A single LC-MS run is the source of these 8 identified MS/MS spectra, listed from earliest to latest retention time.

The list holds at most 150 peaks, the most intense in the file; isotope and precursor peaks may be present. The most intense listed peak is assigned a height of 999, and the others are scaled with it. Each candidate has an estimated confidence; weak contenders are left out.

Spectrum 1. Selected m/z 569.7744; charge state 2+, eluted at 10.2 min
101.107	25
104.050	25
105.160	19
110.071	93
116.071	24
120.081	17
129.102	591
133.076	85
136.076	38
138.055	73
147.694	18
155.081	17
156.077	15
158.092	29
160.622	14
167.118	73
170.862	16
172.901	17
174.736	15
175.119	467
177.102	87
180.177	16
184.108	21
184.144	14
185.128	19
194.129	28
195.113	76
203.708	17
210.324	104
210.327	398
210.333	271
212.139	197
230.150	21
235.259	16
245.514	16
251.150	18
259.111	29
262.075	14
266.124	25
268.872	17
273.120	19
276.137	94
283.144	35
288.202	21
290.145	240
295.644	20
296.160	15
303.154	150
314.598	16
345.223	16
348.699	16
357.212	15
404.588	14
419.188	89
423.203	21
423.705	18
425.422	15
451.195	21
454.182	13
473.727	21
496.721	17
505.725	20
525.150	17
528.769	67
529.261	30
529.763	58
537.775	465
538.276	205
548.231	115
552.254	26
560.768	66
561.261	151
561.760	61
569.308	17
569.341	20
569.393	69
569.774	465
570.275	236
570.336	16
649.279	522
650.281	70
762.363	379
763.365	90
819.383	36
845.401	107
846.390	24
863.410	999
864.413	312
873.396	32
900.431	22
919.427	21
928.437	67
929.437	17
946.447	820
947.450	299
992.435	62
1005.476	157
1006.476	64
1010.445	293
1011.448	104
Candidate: KM(ox)TITEEDR, very high, 99%
Fragment annotation: {"175.119": "y1", "290.145": "y2", "419.188": "y3", "548.231": "y4", "649.279": "y5", "762.363": "y6", "863.410": "y7", "1010.445": "y8", "505.725": "y8++", "276.137": "b2", "296.160": "b5++", "158.092": "y1-NH3", "273.120": "y2-NH3", "845.401": "y7-H2O", "846.390": "y7-NH3", "423.203": "y7-H2O++", "946.447": "y8-CH4SO", "992.435": "y8-H2O", "473.727": "y8-CH4SO++", "496.721": "y8-H2O++", "212.139": "b2-CH4SO", "259.111": "b2-NH3", "900.431": "b8-CH4SO", "101.107": "a1", "537.775": "precursor-CH4SO++", "560.768": "precursor-H2O++", "561.261": "precursor-NH3++", "569.774": "precursor++", "423.705": "y7-H2O++ isotope", "538.276": "precursor-CH4SO++ isotope", "561.760": "precursor-NH3++ isotope", "570.275": "precursor++ isotope", "650.281": "y5 isotope", "763.365": "y6 isotope", "864.413": "y7 isotope", "947.450": "y8-CH4SO isotope", "1011.448": "y8 isotope"}

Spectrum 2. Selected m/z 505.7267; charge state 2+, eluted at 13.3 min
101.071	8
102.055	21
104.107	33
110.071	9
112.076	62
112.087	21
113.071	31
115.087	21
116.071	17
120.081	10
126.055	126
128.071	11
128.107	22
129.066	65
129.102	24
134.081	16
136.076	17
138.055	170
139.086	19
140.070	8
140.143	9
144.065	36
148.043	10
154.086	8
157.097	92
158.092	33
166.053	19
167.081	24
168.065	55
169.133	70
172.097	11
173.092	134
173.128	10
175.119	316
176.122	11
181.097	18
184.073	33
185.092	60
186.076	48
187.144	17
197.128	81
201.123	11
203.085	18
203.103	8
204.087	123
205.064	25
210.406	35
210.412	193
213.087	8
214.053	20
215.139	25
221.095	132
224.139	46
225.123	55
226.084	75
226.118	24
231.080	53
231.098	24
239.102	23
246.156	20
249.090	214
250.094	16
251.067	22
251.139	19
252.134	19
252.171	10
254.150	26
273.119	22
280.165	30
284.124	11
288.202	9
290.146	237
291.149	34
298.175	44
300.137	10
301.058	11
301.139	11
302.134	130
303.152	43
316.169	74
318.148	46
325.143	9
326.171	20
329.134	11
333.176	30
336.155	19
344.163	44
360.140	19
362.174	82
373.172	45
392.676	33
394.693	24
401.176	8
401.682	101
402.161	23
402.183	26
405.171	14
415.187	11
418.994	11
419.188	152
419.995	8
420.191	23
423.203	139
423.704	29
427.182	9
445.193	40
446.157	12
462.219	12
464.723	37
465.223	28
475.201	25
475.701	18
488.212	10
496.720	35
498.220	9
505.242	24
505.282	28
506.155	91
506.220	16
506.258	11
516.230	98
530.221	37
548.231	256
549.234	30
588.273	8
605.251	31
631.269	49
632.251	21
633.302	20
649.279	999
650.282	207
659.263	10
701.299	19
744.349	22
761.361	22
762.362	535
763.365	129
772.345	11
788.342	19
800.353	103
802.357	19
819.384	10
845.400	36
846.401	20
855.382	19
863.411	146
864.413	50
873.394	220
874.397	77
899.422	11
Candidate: M(ox)TITEEDR, very high, 99%
Fragment annotation: {"175.119": "y1", "290.146": "y2", "419.188": "y3", "548.231": "y4", "649.279": "y5", "325.143": "y5++", "762.362": "y6", "863.411": "y7", "249.090": "b2", "362.174": "b3", "158.092": "y1-NH3", "273.119": "y2-NH3", "401.176": "y3-H2O", "402.161": "y3-NH3", "530.221": "y4-H2O", "631.269": "y5-H2O", "632.251": "y5-NH3", "744.349": "y6-H2O", "373.172": "y6-NH3++", "845.400": "y7-H2O", "423.203": "y7-H2O++", "185.092": "b2-CH4SO", "231.080": "b2-H2O", "298.175": "b3-CH4SO", "344.163": "b3-H2O", "221.095": "a2", "496.720": "precursor-H2O++", "187.144": "int. TI-CO", "197.128": "int. TI-H2O", "203.103": "int. TE-CO", "213.087": "int. TE-H2O", "215.139": "int. TI", "231.098": "int. TE", "360.140": "int. TEE", "102.055": "immonium E", "112.087": "immonium R-NH3", "176.122": "y1 isotope", "250.094": "b2 isotope", "291.149": "y2 isotope", "420.191": "y3 isotope", "423.704": "y7-H2O++ isotope", "549.234": "y4 isotope", "650.282": "y5 isotope", "763.365": "y6 isotope", "846.401": "y7-H2O isotope", "864.413": "y7 isotope"}

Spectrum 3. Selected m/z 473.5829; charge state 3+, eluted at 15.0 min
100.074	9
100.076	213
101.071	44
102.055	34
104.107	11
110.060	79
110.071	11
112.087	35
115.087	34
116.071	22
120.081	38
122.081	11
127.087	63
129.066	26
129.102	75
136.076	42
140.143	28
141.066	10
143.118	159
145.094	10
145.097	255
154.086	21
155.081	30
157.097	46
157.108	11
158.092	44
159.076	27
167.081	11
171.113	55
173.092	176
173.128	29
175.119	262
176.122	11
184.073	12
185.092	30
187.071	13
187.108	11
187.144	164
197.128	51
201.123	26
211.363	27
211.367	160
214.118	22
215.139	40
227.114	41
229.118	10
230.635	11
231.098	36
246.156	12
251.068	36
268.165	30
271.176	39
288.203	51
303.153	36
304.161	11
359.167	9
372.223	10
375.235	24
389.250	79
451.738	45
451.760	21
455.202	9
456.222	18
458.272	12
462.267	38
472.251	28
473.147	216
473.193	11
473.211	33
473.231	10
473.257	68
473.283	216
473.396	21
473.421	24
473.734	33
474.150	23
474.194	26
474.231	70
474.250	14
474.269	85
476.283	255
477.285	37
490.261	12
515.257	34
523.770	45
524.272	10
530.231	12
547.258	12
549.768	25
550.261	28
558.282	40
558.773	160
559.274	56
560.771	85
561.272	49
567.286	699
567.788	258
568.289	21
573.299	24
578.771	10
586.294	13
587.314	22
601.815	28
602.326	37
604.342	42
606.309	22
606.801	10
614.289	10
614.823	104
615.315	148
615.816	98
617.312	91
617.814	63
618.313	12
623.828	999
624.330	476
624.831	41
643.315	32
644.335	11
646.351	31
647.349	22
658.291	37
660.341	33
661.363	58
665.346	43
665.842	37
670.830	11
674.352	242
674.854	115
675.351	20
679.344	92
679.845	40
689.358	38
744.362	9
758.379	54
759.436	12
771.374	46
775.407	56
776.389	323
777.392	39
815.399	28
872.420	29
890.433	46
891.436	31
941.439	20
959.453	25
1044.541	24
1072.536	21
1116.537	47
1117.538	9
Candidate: ATISRDNGQSTLR, very high, 99%
Fragment annotation: {"175.119": "y1", "288.203": "y2", "389.250": "y3", "476.283": "y4", "604.342": "y5", "661.363": "y6", "775.407": "y7", "890.433": "y8", "523.770": "y9++", "567.286": "y10++", "623.828": "y11++", "674.352": "y12++", "173.092": "b2", "644.335": "b6", "758.379": "b7", "815.399": "b8", "157.108": "y1-H2O", "158.092": "y1-NH3", "271.176": "y2-NH3", "372.223": "y3-NH3", "458.272": "y4-H2O", "587.314": "y5-NH3", "872.420": "y8-H2O", "515.257": "y9-NH3++", "1116.537": "y10-NH3", "558.282": "y10-H2O++", "558.773": "y10-NH3++", "614.823": "y11-H2O++", "615.315": "y11-NH3++", "665.346": "y12-H2O++", "155.081": "b2-H2O", "268.165": "b3-H2O", "145.097": "a2", "173.128": "int. IS-CO", "187.144": "int. TI-CO", "197.128": "int. TI-H2O", "201.123": "int. IS", "215.139": "int. TI", "359.167": "int. SRD", "472.251": "int. ISRD", "473.211": "int. SRDN", "101.071": "immonium Q", "112.087": "immonium R-NH3", "176.122": "y1 isotope", "477.285": "y4 isotope", "524.272": "y9++ isotope", "559.274": "y10-NH3++ isotope", "567.788": "y10++ isotope", "568.289": "y10++ 2nd isotope", "615.816": "y11-NH3++ isotope", "624.330": "y11++ isotope", "624.831": "y11++ 2nd isotope", "665.842": "y12-H2O++ isotope", "674.854": "y12++ isotope", "675.351": "y12++ 2nd isotope", "891.436": "y8 isotope", "1117.538": "y10-NH3 isotope"}

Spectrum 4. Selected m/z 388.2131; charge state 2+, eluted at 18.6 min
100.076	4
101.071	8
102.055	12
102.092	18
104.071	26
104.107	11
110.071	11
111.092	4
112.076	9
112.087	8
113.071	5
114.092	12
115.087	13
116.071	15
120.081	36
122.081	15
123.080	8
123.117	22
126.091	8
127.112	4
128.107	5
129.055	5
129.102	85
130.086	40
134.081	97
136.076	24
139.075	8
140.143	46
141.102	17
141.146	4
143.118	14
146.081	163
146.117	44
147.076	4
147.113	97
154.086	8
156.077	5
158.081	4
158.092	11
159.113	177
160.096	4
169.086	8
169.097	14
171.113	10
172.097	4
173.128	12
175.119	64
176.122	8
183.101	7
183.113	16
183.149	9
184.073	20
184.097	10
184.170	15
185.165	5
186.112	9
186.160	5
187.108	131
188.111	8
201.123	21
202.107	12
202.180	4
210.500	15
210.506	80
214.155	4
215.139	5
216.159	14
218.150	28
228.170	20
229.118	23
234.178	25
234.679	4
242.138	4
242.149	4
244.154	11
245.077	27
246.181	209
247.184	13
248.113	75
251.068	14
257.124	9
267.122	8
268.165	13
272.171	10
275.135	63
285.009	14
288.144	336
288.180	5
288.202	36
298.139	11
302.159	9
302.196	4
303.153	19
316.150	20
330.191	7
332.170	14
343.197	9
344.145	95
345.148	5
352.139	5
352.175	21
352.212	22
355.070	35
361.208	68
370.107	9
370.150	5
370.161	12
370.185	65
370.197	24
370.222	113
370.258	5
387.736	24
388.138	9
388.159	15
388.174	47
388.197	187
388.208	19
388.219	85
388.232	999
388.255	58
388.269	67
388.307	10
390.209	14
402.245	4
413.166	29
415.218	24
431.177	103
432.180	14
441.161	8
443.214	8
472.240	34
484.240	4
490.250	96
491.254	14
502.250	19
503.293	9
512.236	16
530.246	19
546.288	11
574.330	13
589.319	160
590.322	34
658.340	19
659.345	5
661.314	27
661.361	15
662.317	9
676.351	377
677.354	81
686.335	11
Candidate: VSVEDVK, very high, 99%
Fragment annotation: {"147.113": "y1", "246.181": "y2", "361.208": "y3", "490.250": "y4", "589.319": "y5", "676.351": "y6", "187.108": "b2", "415.218": "b4", "530.246": "b5", "129.102": "y1-H2O", "130.086": "y1-NH3", "228.170": "y2-H2O", "343.197": "y3-H2O", "472.240": "y4-H2O", "658.340": "y6-H2O", "169.097": "b2-H2O", "268.165": "b3-H2O", "512.236": "b5-H2O", "159.113": "a2", "502.250": "a5", "298.139": "int. SVE-H2O", "316.150": "int. SVE", "344.145": "int. VED", "431.177": "int. SVED", "443.214": "int. VEDV", "102.055": "immonium E", "188.111": "b2 isotope", "247.184": "y2 isotope", "345.148": "int. VED isotope", "432.180": "int. SVED isotope", "491.254": "y4 isotope", "590.322": "y5 isotope", "659.345": "y6-H2O isotope", "677.354": "y6 isotope"}

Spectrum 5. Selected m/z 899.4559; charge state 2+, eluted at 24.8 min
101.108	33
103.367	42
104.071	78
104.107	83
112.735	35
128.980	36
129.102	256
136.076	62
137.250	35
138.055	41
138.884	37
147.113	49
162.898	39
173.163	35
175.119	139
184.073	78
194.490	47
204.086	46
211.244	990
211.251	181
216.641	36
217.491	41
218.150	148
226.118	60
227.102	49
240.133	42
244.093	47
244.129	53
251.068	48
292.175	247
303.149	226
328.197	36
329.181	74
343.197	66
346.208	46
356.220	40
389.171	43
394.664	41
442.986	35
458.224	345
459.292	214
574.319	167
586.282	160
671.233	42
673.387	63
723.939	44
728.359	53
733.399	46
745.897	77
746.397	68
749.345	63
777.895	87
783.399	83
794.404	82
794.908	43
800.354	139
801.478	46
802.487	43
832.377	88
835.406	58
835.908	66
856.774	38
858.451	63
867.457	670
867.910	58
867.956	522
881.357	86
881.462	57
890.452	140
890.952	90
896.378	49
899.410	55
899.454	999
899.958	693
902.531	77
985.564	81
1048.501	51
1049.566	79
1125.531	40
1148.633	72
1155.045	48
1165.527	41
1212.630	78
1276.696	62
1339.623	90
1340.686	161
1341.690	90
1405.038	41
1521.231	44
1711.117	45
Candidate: KDVDGAYM(ox)TKVDLQAK, very high, 99%
Fragment annotation: {"147.113": "y1", "218.150": "y2", "346.208": "y3", "459.292": "y4", "574.319": "y5", "673.387": "y6", "801.478": "y7", "902.531": "y8", "1049.566": "y9", "1212.630": "y10", "1340.686": "y12", "728.359": "y13++", "777.895": "y14++", "835.406": "y15++", "244.129": "b2", "343.197": "b3", "458.224": "b4", "586.282": "b6", "749.345": "b7", "896.378": "b8", "1125.531": "b10", "1339.623": "b12", "129.102": "y1-H2O", "328.197": "y3-H2O", "329.181": "y3-NH3", "985.564": "y9-CH4SO", "1148.633": "y10-CH4SO", "1276.696": "y12-CH4SO", "745.897": "y14-CH4SO++", "226.118": "b2-H2O", "227.102": "b2-NH3", "101.108": "a1", "867.457": "precursor-CH4SO++", "890.452": "precursor-H2O++", "899.454": "precursor++", "244.093": "int. DGA", "136.076": "immonium Y", "746.397": "y14-CH4SO++ isotope", "802.487": "y7 isotope", "835.908": "y15++ isotope", "867.956": "precursor-CH4SO++ isotope", "890.952": "precursor-H2O++ isotope", "899.958": "precursor++ isotope", "1341.690": "y12 isotope"}

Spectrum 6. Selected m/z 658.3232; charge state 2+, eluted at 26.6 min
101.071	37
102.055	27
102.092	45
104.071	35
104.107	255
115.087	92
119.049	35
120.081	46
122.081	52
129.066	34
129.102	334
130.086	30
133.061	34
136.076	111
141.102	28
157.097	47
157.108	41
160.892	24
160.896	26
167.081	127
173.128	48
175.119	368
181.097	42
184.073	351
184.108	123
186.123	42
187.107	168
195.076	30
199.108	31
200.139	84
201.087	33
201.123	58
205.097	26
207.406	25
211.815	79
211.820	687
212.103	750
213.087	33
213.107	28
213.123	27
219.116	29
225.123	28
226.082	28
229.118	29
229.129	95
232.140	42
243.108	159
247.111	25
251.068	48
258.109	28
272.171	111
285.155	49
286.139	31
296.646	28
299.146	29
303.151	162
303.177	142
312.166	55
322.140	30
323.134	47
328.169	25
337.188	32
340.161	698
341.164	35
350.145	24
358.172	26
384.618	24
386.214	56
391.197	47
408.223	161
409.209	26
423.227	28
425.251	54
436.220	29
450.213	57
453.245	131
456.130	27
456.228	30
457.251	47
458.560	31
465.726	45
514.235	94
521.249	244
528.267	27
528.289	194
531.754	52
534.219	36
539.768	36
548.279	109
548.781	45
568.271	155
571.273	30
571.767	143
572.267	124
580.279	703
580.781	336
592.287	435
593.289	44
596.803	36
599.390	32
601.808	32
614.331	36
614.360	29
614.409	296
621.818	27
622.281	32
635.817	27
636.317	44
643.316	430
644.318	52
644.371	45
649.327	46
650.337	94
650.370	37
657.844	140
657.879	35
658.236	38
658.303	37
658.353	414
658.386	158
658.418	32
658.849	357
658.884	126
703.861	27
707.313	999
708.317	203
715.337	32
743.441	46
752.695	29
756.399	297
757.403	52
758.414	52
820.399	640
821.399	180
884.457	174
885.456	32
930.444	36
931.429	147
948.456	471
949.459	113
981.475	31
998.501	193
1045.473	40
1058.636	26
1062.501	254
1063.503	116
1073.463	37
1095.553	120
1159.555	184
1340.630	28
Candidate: GVPNQLDAAM(ox)AGR, very high, 99%
Fragment annotation: {"175.119": "y1", "232.140": "y2", "303.177": "y3", "450.213": "y4", "521.249": "y5", "592.287": "y6", "296.646": "y6++", "707.313": "y7", "820.399": "y8", "948.456": "y9", "1062.501": "y10", "531.754": "y10++", "1159.555": "y11", "580.279": "y11++", "157.097": "b2", "157.108": "y1-H2O", "386.214": "y4-CH4SO", "457.251": "y5-CH4SO", "528.289": "y6-CH4SO", "643.316": "y7-CH4SO", "756.399": "y8-CH4SO", "884.457": "y9-CH4SO", "930.444": "y9-H2O", "931.429": "y9-NH3", "465.726": "y9-H2O++", "998.501": "y10-CH4SO", "1045.473": "y10-NH3", "1095.553": "y11-CH4SO", "548.279": "y11-CH4SO++", "571.273": "y11-H2O++", "571.767": "y11-NH3++", "129.102": "a2", "258.109": "int. DAA", "340.161": "int. PNQ", "453.245": "int. PNQL", "568.271": "int. PNQLD", "101.071": "immonium Q", "341.164": "int. PNQ isotope", "548.781": "y11-CH4SO++ isotope", "572.267": "y11-NH3++ isotope", "580.781": "y11++ isotope", "593.289": "y6 isotope", "644.318": "y7-CH4SO isotope", "708.317": "y7 isotope", "757.403": "y8-CH4SO isotope", "821.399": "y8 isotope", "885.456": "y9-CH4SO isotope", "949.459": "y9 isotope", "1063.503": "y10 isotope"}

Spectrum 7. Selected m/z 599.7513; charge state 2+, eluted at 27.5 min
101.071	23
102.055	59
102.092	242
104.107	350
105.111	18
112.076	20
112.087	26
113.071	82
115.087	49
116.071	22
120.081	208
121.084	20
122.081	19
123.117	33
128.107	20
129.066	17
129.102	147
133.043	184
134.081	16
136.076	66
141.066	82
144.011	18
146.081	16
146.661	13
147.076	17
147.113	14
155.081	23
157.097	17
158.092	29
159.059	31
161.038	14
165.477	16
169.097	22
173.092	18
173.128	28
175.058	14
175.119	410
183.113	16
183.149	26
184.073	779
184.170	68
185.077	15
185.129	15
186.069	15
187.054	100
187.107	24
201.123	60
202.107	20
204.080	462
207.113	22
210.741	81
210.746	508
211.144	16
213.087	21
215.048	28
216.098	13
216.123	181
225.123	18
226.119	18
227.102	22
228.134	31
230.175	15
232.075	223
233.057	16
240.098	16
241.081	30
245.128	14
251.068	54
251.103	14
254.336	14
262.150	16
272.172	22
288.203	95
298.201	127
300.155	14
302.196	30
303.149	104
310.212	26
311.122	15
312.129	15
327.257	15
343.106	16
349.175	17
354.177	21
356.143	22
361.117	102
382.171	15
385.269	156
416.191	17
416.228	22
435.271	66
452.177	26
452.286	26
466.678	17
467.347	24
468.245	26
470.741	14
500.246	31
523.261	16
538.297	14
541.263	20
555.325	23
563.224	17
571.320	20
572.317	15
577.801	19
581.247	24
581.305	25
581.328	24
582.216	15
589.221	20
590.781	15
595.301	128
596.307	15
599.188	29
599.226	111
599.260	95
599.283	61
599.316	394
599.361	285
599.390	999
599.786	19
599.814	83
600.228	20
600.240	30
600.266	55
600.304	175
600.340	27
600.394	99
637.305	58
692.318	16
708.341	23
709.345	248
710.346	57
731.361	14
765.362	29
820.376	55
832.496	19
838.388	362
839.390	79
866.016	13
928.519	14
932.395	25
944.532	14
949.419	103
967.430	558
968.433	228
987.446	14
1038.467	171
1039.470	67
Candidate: C(cam)AEENC(cam)FIR, very high, 99%
Fragment annotation: {"175.119": "y1", "288.203": "y2", "435.271": "y3", "595.301": "y4", "709.345": "y5", "838.388": "y6", "967.430": "y7", "1038.467": "y8", "232.075": "b2", "361.117": "b3", "158.092": "y1-NH3", "692.318": "y5-NH3", "820.376": "y6-H2O", "949.419": "y7-H2O", "343.106": "b3-H2O", "133.043": "a1", "204.080": "a2", "102.055": "immonium E", "112.087": "immonium R-NH3", "120.081": "immonium F", "121.084": "immonium F isotope", "596.307": "y4 isotope", "710.346": "y5 isotope", "839.390": "y6 isotope", "968.433": "y7 isotope", "1039.470": "y8 isotope"}

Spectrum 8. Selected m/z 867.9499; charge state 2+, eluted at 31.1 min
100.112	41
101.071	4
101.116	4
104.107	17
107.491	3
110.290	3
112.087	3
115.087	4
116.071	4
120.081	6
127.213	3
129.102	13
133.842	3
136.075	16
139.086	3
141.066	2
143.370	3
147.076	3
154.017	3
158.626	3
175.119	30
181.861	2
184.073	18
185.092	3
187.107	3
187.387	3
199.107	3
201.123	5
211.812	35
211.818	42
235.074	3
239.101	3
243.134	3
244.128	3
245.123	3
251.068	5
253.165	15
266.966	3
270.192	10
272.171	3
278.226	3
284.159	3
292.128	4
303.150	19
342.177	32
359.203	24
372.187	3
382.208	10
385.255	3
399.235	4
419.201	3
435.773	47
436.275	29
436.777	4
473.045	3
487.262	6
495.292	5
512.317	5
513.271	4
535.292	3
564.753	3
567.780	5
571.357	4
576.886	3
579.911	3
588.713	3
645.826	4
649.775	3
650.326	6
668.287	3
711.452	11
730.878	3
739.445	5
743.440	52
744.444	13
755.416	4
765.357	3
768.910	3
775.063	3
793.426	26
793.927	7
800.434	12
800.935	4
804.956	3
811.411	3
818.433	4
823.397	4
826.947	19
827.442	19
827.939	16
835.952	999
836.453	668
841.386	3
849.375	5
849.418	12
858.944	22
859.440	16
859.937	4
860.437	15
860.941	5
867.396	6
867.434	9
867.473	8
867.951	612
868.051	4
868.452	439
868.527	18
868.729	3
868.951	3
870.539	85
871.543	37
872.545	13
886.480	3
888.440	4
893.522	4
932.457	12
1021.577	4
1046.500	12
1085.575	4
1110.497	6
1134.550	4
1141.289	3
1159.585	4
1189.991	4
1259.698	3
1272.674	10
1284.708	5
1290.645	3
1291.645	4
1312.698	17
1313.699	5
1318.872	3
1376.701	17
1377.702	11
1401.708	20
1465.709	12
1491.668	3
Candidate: IREILNM(ox)AQYQPSR, high, 90%
Fragment annotation: {"175.119": "y1", "359.203": "y3", "487.262": "y4", "650.326": "y5", "849.418": "y7", "1110.497": "y9", "1465.709": "y12", "811.411": "y13++", "270.192": "b2", "399.235": "b3", "512.317": "b4", "739.445": "b6", "886.480": "b7", "1085.575": "b9", "1376.701": "b11", "245.123": "y2-NH3", "342.177": "y3-NH3", "932.457": "y8-CH4SO", "1046.500": "y9-CH4SO", "1159.585": "y10-CH4SO", "1272.674": "y11-CH4SO", "1401.708": "y12-CH4SO", "253.165": "b2-NH3", "382.208": "b3-NH3", "495.292": "b4-NH3", "893.522": "b8-CH4SO", "1021.577": "b9-CH4SO", "1312.698": "b11-CH4SO", "711.452": "a6", "835.952": "precursor-CH4SO++", "858.944": "precursor-H2O++", "867.951": "precursor++", "101.071": "immonium Q", "112.087": "immonium R-NH3", "136.075": "immonium Y", "836.453": "precursor-CH4SO++ isotope", "859.440": "precursor-H2O++ isotope", "859.937": "precursor-H2O++ 2nd isotope", "868.452": "precursor++ isotope", "868.951": "precursor++ 2nd isotope", "1313.699": "b11-CH4SO isotope", "1377.702": "b11 isotope"}

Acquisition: A palaeoproteomic workflow was tested on laboratory paint reconstructions (mock-ups with egg or animal glue binders and various pigments, sampled as large and small samples) and then applied to micro-samples from a 15th-century panel painting to identify proteinaceous binders and their species of origin. This run is the large sample from paint mock-up C. Experimental condition: material: paint reconstruction (mock-up). The digestion used trypsin. Fragmented by HCD.